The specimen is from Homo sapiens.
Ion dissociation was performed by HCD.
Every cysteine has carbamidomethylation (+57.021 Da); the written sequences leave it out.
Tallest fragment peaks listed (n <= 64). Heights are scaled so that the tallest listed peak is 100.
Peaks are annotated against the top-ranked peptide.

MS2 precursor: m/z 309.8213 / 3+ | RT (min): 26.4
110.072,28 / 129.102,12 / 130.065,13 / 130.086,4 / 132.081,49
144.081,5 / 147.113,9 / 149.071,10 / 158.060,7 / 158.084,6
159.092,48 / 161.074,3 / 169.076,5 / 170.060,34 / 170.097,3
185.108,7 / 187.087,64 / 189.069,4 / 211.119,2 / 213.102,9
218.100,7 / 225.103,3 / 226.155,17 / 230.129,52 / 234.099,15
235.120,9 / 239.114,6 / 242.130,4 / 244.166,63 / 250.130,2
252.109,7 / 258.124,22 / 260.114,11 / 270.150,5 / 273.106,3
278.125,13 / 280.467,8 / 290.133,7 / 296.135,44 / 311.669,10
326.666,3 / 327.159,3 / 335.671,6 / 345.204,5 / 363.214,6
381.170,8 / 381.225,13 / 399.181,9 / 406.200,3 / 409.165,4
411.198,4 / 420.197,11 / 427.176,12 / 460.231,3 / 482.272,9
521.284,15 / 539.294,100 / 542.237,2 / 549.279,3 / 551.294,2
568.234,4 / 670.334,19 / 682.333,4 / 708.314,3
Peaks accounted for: imm. H at 110.07 | y1-H2O at 129.10 | y1-NH3 at 130.09 | y1 at 147.11 | imm. W at 159.09 | int(MG-CO) at 161.07 | int(MG) at 189.07 | int(TH-CO) at 211.12 | y2-H2O at 226.16 | a2 at 230.13 | int(HP) at 235.12 | int(TH) at 239.11 | y2 at 244.17 | b2 at 258.12 | y5 2+ at 270.15 | int(GTH-H2O) at 278.13 | int(GTH) at 296.14 | y6-H2O 2+ at 326.67 | y6-NH3 2+ at 327.16 | y6 2+ at 335.67 | y3-H2O at 363.21 | y3 at 381.23 | y7-NH3 2+ at 420.20 | int(MGTH) at 427.18 | y4 at 482.27 | y5-H2O at 521.28 | y5 at 539.29 | y6 at 670.33
Putative peptide: AWMGTHPK
Match confidence: 0.99
Close rivals: nothing close
Mods: none
Theoretical neutral mass: 926.4433 Da
Precursor mass error: -1.3 ppm
Cleavages seen: 6 of 7
Organism: Homo sapiens
Observed mass: 926.442 Da
Stretches of unproven order: A1-W2